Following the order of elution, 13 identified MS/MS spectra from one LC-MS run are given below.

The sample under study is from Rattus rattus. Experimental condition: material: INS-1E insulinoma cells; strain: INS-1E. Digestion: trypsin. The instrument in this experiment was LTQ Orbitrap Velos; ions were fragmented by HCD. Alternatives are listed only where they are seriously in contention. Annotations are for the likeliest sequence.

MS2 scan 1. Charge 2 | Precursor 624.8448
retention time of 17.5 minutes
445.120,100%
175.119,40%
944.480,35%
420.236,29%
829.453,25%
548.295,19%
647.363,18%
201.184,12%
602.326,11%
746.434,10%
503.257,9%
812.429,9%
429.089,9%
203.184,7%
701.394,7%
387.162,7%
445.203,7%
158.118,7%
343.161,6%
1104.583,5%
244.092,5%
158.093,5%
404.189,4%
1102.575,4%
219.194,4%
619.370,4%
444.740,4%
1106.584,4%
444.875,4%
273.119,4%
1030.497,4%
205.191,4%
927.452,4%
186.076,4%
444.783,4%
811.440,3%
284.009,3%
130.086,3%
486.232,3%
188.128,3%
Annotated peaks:
y1+ +R	175.119
y3+ +ND	404.189
y4+ +V	503.257
y5+ +V	602.326
y6+ +V	701.394
y7+ +Q	829.453
b1+ +[+304.2054]-D	420.236
b2+ +Q	548.295
b3+ +V	647.363
b4+ +V	746.434
y1-NH3+	158.093
y2-NH3+	273.119
y3-NH3+	387.162
y4-NH3+	486.232
y7-H2O+	811.440
y7-NH3+	812.429
a3+	619.370
Proposed peptides: {"[+304.2054]-DQVVVNDR": "secure, 99%"}
Modified residues: an iTRAQ 8-plex tag on the N-terminus | Neutral mass: 1247.675 Da | Order not fixed by the main ion series: N6-D7

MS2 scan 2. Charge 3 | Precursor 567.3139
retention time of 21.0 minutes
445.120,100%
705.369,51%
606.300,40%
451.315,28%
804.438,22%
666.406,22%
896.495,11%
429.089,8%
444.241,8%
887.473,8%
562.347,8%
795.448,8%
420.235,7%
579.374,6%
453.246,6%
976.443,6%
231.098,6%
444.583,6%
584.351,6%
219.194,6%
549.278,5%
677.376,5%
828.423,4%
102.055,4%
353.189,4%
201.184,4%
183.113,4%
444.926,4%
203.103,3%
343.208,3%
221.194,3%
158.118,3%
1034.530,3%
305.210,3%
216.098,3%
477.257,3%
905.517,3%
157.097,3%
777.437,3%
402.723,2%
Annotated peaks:
y1+ +K[+304.2054]	451.315
y2+ +Q	579.374
y3+ +S	666.406
y4+ +E	795.448
y5+ +T	896.495
b1+ +[+304.2054]-D	420.235
b2+ +G	477.257
b3+ +E	606.300
b4+ +V	705.369
b5+ +V	804.438
b7+ +TE	1034.530
y2-NH3+	562.347
y4-H2O+	777.437
b6-H2O+	887.473
a4+	677.376
internal-TE-CO	203.103
internal-SQ	216.098
internal-TE	231.098
immonium E	102.055
cleaved tag	305.210
Proposed peptides: {"[+304.2054]-DGEVVTESQK[+304.2054]": "secure, 99%"}
Modified residues: an iTRAQ 8-plex tag on the N-terminus and an iTRAQ 8-plex tag on K10 | Neutral mass: 1698.920 Da | Order not fixed by the main ion series: none

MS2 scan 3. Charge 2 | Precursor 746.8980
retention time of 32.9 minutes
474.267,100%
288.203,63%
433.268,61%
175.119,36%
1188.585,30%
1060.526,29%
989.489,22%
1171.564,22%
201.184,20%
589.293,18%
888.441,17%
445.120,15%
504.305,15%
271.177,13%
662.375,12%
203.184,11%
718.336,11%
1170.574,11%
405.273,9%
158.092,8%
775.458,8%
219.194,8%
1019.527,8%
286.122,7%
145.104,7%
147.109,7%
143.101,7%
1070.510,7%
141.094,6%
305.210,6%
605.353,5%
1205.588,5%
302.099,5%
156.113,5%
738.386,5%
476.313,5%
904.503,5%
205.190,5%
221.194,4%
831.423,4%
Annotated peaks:
y1+ +R	175.119
y2+ +L	288.203
y4+ +GE	474.267
y5+ +D	589.293
y6+ +E	718.336
y7+ +I	831.423
y8+ +G	888.441
y9+ +T	989.489
y10+ +A	1060.526
b1+ +[+304.2054]-Q	433.268
b2+ +A	504.305
b3+ +T	605.353
b4+ +G	662.375
b5+ +I	775.458
b6+ +E	904.503
b7+ +D	1019.527
b9+ +GE	1205.588
y1-NH3+	158.092
y2-NH3+	271.177
a1+	405.273
a2+	476.313
precursor-NH3++	738.386
internal-EDG	302.099
cleaved tag	305.210
Proposed peptides: {"[+304.2054]-QATGIEDGELR": "secure, 99%"}
Modified residues: an iTRAQ 8-plex tag on the N-terminus | Neutral mass: 1491.781 Da | Order not fixed by the main ion series: G8-E9

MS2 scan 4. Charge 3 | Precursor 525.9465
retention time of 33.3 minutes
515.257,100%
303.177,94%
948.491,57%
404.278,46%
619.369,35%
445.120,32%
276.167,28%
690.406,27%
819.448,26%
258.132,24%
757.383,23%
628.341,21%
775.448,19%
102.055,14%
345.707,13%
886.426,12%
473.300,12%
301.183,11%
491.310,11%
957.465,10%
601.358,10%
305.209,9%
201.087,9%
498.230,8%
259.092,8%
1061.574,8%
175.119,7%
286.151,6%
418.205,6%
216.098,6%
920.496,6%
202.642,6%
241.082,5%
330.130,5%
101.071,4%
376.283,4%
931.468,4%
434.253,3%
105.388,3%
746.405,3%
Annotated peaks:
y1+ +R	175.119
y2+ +Q	303.177
y3+ +D	418.205
y4+ +P	515.257
y4++	258.132
y5+ +I	628.341
y6+ +E	757.383
y7+ +E	886.426
y8+ +A	957.465
b1+ +[+304.2054]-V	404.278
b2+ +S	491.310
b3+ +Q	619.369
b4+ +A	690.406
b5+ +E	819.448
b6+ +E	948.491
b7+ +I	1061.574
y2-NH3+	286.151
y4-NH3+	498.230
b2-H2O+	473.300
b3-H2O+	601.358
b6-NH3+	931.468
a1+	376.283
a6+	920.496
internal-AE	201.087
internal-SQ	216.098
internal-EE-H2O	241.082
internal-EE	259.092
internal-AEE	330.130
immonium Q	101.071
immonium E	102.055
cleaved tag	305.209
Proposed peptides: {"[+304.2054]-VSQAEEIPDQR": "secure, 99%"}
Modified residues: an iTRAQ 8-plex tag on the N-terminus | Neutral mass: 1574.818 Da | Order not fixed by the main ion series: none

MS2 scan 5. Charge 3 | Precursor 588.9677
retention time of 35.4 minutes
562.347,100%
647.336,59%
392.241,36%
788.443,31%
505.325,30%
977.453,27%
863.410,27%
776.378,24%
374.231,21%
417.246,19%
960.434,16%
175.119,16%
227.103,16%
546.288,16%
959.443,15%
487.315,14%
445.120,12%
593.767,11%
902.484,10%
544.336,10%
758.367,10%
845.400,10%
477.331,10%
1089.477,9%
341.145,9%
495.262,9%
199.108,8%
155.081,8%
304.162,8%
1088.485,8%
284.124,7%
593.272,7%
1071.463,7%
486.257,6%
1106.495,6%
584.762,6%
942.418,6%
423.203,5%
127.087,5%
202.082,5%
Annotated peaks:
y1+ +R	175.119
y2+ +E	304.162
y3+ +L	417.246
y4+ +E	546.288
y5+ +T	647.336
y6+ +E	776.378
y7+ +S	863.410
y8+ +N	977.453
y9+ +E	1106.495
b1+ +[+304.2054]-S	392.241
b2+ +L	505.325
b3+ +G	562.347
b5+ +PE	788.443
b6+ +N	902.484
y6-H2O+	758.367
y7-H2O+	845.400
y7-H2O++	423.203
y8-H2O+	959.443
y8-NH3+	960.434
y9-H2O+	1088.485
y9-NH3+	1089.477
y10-H2O++	593.272
y10-NH3++	593.767
b2-H2O+	487.315
b3-H2O+	544.336
a2+	477.331
internal-GP-CO	127.087
internal-GP	155.081
internal-PE-CO	199.108
internal-NS	202.082
internal-PE	227.103
internal-GPE	284.124
internal-PEN	341.145
Proposed peptides: {"[+304.2054]-SLGPENSETELER": "secure, 99%"}
Modified residues: an iTRAQ 8-plex tag on the N-terminus | Neutral mass: 1763.881 Da | Order not fixed by the main ion series: none

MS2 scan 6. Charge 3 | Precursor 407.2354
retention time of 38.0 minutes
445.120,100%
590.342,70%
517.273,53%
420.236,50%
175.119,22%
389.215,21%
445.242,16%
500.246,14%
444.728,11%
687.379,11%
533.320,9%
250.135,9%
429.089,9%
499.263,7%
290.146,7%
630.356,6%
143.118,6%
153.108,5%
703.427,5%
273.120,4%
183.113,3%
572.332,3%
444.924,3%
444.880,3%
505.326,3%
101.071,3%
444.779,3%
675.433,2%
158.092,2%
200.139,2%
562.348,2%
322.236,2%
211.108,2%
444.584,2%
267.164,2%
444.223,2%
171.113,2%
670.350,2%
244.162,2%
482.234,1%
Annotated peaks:
y1+ +R	175.119
y2+ +D	290.146
y3+ +V	389.215
y4+ +Q	517.273
y5+ +I	630.356
y6+ +G	687.379
b1+ +[+304.2054]-D	420.236
b2+ +L	533.320
b3+ +G	590.342
b4+ +I	703.427
y1-NH3+	158.092
y2-NH3+	273.120
y4-H2O+	499.263
y4-NH3+	500.246
y4-H2O++	250.135
y6-NH3+	670.350
b3-H2O+	572.332
a2+	505.326
a3+	562.348
a4+	675.433
internal-LG-CO	143.118
internal-LG	171.113
immonium Q	101.071
Proposed peptides: {"[+304.2054]-DLGIQVDR": "secure, 99%"}
Modified residues: an iTRAQ 8-plex tag on the N-terminus | Neutral mass: 1218.684 Da | Order not fixed by the main ion series: none

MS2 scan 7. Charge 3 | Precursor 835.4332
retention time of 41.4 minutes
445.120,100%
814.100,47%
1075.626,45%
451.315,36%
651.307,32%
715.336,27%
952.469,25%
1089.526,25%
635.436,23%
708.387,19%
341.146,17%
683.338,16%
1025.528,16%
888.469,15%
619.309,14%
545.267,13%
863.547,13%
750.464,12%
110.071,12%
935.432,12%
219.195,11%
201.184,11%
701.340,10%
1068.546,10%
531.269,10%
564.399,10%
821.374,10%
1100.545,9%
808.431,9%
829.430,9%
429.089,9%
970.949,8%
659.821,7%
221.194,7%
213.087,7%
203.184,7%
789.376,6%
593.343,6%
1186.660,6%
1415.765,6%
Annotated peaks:
y1+ +K[+304.2054]	451.315
y2+ +I	564.399
y3+ +A	635.436
y4+ +D	750.464
y5+ +L	863.547
y7+ +PD	1075.626
y10+ +PDQ	1415.765
y10++	708.387
b6+	952.469
b7+ +H	1089.526
b7++	545.267
b9++ +PD	651.307
b10++ +Q	715.336
b12++ +PD	821.374
b14++ +LD	935.432
b15++ +A	970.949
y8-NH3+	1186.660
y8-H2O++	593.343
b6-CH4SO+	888.469
b7-CH4SO+	1025.528
precursor-CH4SO+++	814.100
precursor-H2O+++	829.430
internal-PD	213.087
internal-PDQ	341.146
immonium H	110.071
Proposed peptides: {"[+304.2054]-M[+15.9949]NGTLDHPDQPDLDAIK[+304.2054]": "secure, 99%"}
Modified residues: an iTRAQ 8-plex tag on the N-terminus, oxidation on M1 and an iTRAQ 8-plex tag on K17 | Neutral mass: 2503.278 Da | Order not fixed by the main ion series: M1-D6, P8-D9, P11-D12

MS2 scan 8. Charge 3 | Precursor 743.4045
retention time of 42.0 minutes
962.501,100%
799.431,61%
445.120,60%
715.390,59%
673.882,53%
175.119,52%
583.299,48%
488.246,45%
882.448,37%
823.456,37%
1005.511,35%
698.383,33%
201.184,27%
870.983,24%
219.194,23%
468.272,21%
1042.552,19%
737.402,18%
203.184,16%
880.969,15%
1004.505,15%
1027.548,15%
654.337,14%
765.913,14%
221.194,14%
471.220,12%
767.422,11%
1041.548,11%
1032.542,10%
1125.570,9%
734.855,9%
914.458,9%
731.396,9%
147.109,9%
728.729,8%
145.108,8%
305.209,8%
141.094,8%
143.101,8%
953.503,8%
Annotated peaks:
y1+ +R	175.119
y4+ +PTD	488.246
y6+ +PI	698.383
y7+ +T	799.431
y8+ +D	914.458
y9++ +K[+304.2054]	673.882
y10++ +D	731.396
y12++ +AI	823.456
y13++ +D	880.969
b1+ +[+304.2054]-Y	468.272
b2+ +D	583.299
b3+ +A	654.337
b4+ +I	767.422
b5+ +D	882.448
b7++ +K[+304.2054]D	715.390
b8++ +T	765.913
b10++ +PI	870.983
b13++ +PTD	1027.548
y4-NH3+	471.220
precursor-H2O+++	737.402
cleaved tag	305.209
Proposed peptides: {"[+304.2054]-YDAIDK[+304.2054]DTPIPTDR": "secure, 99%"}
Modified residues: an iTRAQ 8-plex tag on the N-terminus and an iTRAQ 8-plex tag on K6 | Neutral mass: 2227.192 Da | Order not fixed by the main ion series: P9-I10, P11-D13

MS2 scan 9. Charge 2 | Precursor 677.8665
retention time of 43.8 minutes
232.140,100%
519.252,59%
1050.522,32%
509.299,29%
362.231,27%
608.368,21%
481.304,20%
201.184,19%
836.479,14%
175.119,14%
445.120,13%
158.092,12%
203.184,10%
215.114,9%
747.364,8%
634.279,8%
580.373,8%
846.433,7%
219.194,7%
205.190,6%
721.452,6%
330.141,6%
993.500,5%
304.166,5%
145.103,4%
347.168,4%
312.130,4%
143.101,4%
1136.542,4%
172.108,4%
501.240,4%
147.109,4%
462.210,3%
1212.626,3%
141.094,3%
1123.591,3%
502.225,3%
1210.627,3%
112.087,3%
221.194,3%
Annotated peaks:
y1+ +R	175.119
y2+ +G	232.140
y3+ +D	347.168
y5+ +AT	519.252
y6+ +D	634.279
y7+ +L	747.364
y8+ +V	846.433
y9+ +F	993.500
b1+ +[+304.2054]-G	362.231
b2+ +F	509.299
b3+ +V	608.368
b4+ +L	721.452
b5+ +D	836.479
b8+ +ATD	1123.591
y1-NH3+	158.092
y2-NH3+	215.114
y3-NH3+	330.141
y5-H2O+	501.240
y5-NH3+	502.225
a2+	481.304
a3+	580.373
immonium R-NH3	112.087
Proposed peptides: {"[+304.2054]-GFVLDATDGR": "secure, 99%"}
Modified residues: an iTRAQ 8-plex tag on the N-terminus | Neutral mass: 1353.718 Da | Order not fixed by the main ion series: A6-T7

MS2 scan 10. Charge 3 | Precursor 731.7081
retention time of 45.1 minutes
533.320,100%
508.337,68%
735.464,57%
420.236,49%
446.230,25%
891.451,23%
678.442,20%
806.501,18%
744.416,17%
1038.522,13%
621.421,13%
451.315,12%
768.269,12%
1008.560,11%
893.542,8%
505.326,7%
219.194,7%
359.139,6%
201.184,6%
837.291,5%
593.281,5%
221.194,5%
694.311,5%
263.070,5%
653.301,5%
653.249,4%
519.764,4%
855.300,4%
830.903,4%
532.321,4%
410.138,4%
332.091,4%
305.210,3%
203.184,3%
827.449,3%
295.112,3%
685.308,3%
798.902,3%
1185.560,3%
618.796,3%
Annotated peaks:
y1+ +K[+304.2054]	451.315
y2+ +G	508.337
y3+ +L	621.421
y4+ +G	678.442
y5+ +G	735.464
y6+ +A	806.501
y7+ +S	893.542
y8+ +D	1008.560
y13++	830.903
b1+ +[+304.2054]-D	420.236
b2+ +I	533.320
b4+ +PN	744.416
b5+ +M[+15.9949]	891.451
b6+ +F	1038.522
b7+ +M[+15.9949]	1185.560
y13-CH4SO++	798.902
b5-CH4SO+	827.449
a2+	505.326
internal-M[+15.9949]D	263.070
internal-M[+15.9949]F	295.112
internal-PNM[+15.9949]	359.139
internal-FM[+15.9949]D	410.138
internal-PNM[+15.9949]FM[+15.9949]D	768.269
cleaved tag	305.210
Proposed peptides: {"[+304.2054]-DIPNM[+15.9949]FM[+15.9949]DSAGGLGK[+304.2054]": "secure, 99%"}
Modified residues: an iTRAQ 8-plex tag on the N-terminus, oxidation on M5, oxidation on M7 and an iTRAQ 8-plex tag on K15 | Neutral mass: 2192.102 Da | Order not fixed by the main ion series: P3-N4

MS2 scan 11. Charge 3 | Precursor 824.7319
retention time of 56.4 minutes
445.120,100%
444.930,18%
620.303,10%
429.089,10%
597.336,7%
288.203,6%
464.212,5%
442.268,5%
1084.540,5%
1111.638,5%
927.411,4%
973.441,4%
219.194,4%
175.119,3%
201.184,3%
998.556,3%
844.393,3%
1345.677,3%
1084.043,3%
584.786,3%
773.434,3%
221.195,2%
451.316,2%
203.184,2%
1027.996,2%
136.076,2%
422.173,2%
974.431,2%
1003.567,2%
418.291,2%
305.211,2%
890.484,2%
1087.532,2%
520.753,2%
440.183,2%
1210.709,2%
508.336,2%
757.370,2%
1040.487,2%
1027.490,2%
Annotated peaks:
y1+ +R	175.119
y2+ +L	288.203
y5+ +PPD	597.336
y6+ +C[+57.0215]	757.370
y7+ +S	844.393
y8+ +E	973.441
b5+	927.411
b6+ +L	1040.487
cleaved tag	305.211
y8+ iso1	974.431
Proposed peptides: {"[+304.2054]-AM[+15.9949]M[+15.9949]QELQAFLESC[+57.0215]PPDLR": "probable, 90%"}
Modified residues: an iTRAQ 8-plex tag on the N-terminus, oxidation on M2, oxidation on M3 and carbamidomethylation on C13 | Neutral mass: 2471.174 Da | Order not fixed by the main ion series: A1-E5, Q7-L10, P14-D16

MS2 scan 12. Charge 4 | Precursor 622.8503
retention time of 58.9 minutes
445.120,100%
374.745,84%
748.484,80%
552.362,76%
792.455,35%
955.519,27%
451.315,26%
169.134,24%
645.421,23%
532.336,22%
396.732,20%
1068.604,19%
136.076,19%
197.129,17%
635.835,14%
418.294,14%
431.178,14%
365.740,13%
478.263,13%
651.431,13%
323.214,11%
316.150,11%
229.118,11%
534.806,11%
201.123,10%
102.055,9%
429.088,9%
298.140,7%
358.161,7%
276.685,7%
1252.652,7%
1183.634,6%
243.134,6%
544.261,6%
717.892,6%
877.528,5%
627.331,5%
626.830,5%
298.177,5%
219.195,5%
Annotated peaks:
y1+ +K[+304.2054]	451.315
y2+ +T	552.362
y2++	276.685
y3+ +V	651.431
y4+ +P	748.484
y4++	374.745
y5+ +E	877.528
b1+ +[+304.2054]-L	418.294
b2+ +N	532.336
b3+ +L	645.421
b4+ +M[+15.9949]	792.455
b5+ +Y	955.519
b6+ +I	1068.604
b7+ +D	1183.634
y4-H2O++	365.740
b8-H2O+	1252.652
internal-PV-CO	169.134
internal-PV	197.129
internal-SI	201.123
internal-ID	229.118
internal-LE	243.134
internal-IDS-H2O	298.140
internal-PVT	298.177
internal-IDS	316.150
internal-DLE	358.161
internal-DSID	431.178
immonium E	102.055
immonium Y	136.076
Proposed peptides: {"[+304.2054]-LNLM[+15.9949]YIDSIDLEPVTK[+304.2054]": "secure, 99%"}
Modified residues: an iTRAQ 8-plex tag on the N-terminus, oxidation on M4 and an iTRAQ 8-plex tag on K16 | Neutral mass: 2487.372 Da | Order not fixed by the main ion series: S8-L11

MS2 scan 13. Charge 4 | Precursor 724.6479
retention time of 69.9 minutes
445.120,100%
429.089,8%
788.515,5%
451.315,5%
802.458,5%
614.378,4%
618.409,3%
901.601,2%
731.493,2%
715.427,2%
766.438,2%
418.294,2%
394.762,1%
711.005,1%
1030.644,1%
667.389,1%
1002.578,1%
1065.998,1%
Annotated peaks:
y1+ +K[+304.2054]	451.315
y2+ +Y	614.378
y3+ +T	715.427
y4+ +S	802.458
y6+ +SI	1002.578
b1+ +[+304.2054]-I	418.294
b3+ +SL	618.409
b4+ +L	731.493
b5+ +G	788.515
b6+ +L	901.601
b7+ +E	1030.644
Proposed peptides: {"[+304.2054]-ISLLGLEEESEIFESISTYK[+304.2054]": "secure, 99%"}
Modified residues: an iTRAQ 8-plex tag on the N-terminus and an iTRAQ 8-plex tag on K20 | Neutral mass: 2894.562 Da | Order not fixed by the main ion series: S2-L3, E8-E14, S15-I16